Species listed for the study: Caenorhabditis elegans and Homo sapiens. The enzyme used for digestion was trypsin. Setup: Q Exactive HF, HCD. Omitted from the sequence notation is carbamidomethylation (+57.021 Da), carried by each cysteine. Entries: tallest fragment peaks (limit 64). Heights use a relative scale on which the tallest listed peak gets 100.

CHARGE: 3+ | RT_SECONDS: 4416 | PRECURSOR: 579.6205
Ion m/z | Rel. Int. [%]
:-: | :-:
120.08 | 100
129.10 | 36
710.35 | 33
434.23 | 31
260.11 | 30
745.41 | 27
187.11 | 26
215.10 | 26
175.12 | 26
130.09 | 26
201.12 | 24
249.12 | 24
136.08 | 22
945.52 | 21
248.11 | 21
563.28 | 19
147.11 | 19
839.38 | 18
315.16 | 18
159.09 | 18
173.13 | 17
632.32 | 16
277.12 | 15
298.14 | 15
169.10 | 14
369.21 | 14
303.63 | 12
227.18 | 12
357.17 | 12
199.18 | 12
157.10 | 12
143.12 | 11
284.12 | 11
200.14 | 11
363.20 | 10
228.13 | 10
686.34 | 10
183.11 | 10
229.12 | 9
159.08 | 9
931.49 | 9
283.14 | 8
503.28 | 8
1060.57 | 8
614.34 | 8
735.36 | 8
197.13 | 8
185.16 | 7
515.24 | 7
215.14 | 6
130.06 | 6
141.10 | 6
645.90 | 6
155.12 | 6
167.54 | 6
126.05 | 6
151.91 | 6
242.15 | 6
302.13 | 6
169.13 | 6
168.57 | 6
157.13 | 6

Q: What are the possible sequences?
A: {"ASDQLQVGVEFEASTR": "very high, 99%"}

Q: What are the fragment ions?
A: {"120.08": "immonium F", "159.08": "b2", "175.12": "y1", "357.17": "int DQL", "363.20": "y3", "434.23": "y4", "515.24": "b5", "563.28": "y5", "710.35": "y6"}

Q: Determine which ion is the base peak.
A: m/z 120.08 = immonium F; the immonium ion of phenylalanine.

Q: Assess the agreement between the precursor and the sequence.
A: Error +1.1 ppm vs. calculated m/z 579.6198.

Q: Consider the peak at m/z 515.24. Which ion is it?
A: What appears at m/z 515.24 is b5, namely the first 5 residues (ASDQL), charge 1+.